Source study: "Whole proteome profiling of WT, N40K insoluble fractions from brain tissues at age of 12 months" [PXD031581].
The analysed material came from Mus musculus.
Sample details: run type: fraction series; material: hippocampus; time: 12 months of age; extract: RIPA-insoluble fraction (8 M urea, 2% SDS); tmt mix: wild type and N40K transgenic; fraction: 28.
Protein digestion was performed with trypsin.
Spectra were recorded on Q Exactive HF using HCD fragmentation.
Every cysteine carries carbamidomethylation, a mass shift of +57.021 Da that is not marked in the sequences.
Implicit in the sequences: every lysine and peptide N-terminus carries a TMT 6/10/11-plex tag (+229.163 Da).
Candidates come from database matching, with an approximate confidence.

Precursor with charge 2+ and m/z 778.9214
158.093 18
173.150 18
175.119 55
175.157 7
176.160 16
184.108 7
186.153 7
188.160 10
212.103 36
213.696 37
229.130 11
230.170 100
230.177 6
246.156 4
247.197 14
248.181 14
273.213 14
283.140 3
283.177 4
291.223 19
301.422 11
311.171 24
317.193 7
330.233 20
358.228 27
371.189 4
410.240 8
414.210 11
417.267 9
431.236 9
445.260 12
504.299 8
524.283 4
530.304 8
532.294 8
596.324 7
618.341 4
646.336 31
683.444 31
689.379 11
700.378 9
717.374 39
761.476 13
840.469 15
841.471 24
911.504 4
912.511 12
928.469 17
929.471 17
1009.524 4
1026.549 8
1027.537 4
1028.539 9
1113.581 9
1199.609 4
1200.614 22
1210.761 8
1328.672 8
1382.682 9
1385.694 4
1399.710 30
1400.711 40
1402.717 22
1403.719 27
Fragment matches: y1 +R = 175.119, y2 +A = 246.156, y3 +A = 317.193, y4 +N = 431.236, y5 +V = 530.304, y8 +PNV = 840.469, y9 +A = 911.504, y12 +SSN = 1199.609, b1 +Q = 358.228, b2 +S = 445.260, b3 +S = 532.294, b4 +N = 646.336, b5 +A = 717.374, b7 +PN = 928.469, b8 +V = 1027.537, y1-NH3 = 158.093, y2-NH3 = 229.130, y4-NH3 = 414.210, b8-H2O = 1009.524, a1 = 330.233, a2 = 417.267, a3 = 504.299, a4 = 618.341, a5 = 689.379, int. NAP = 283.140, int. PNV = 311.171, int. PNVV = 410.240, int. PNVVN = 524.283, cleaved tag = 230.170, b7 isotope = 929.471
Candidate peptides:
  QSSNAPNVVNAAR (99%)
Intensity explained: 49%
Bond coverage: 11 of 12
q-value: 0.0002
Protein: Voltage-gated potassium channel subunit beta-1 (Kcnab1, P63143)
Residues: 25-37
Protein's organism: Mus musculus
Observed mass: 1555.828 Da
Residues the ladder does not order: P6-N7